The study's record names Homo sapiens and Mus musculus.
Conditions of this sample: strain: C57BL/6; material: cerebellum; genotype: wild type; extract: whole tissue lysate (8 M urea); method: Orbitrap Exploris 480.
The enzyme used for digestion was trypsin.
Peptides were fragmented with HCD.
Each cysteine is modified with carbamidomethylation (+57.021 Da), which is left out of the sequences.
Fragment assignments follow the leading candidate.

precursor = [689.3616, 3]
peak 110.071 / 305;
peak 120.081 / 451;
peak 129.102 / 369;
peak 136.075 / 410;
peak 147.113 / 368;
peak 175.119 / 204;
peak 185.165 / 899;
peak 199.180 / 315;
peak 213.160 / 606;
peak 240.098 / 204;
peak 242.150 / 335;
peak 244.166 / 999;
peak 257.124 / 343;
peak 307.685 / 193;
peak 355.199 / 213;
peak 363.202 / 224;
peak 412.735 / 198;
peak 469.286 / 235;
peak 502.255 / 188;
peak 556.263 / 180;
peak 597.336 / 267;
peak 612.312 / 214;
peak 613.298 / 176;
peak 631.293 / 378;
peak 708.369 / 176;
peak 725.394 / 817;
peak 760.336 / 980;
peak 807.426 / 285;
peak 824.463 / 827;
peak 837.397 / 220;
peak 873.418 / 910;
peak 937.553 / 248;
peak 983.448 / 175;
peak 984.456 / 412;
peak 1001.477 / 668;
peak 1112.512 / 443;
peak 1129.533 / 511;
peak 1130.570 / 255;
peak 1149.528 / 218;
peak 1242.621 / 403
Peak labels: 244.166 [y2] | 760.336 [y6] | 873.418 [y7] | 185.165 [a2] | 824.463 [b8] | 725.394 [b7] | 1001.477 [y8] | 213.160 [b2] | 1129.533 [y9] | 1112.512 [y9-NH3] | 984.456 [y8-NH3] | 1242.621 [y10] | 631.293 [y5] | 129.102 [y1-H2O] | 147.113 [y1] | 257.124 [internal QQ] | 242.150 [internal LQ] | 597.336 [b6] | 937.553 [b9] | 355.199 [y3-H2O] | 502.255 [y4] | 556.263 [y9-H2O^2+] | 708.369 [b7-NH3] | 613.298 [y10-NH3^2+]
Leading candidate: LVAGQQQVLQQLEEEEPK - almost certain
Elemental formula: C89H148N24O32
Theoretical neutral mass: 2065.0691 Da
Explained intensity: 74%
Backbone bonds with an ion: 12 of 17
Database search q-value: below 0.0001
Protein: 1-phosphatidylinositol 4,5-bisphosphate phosphodiesterase beta-3 (Plcb3, P51432)
Position in protein: 1150-1167
Neutral mass: 2065.063 Da
Stretches of unproven order: L1-V2, A3-Q6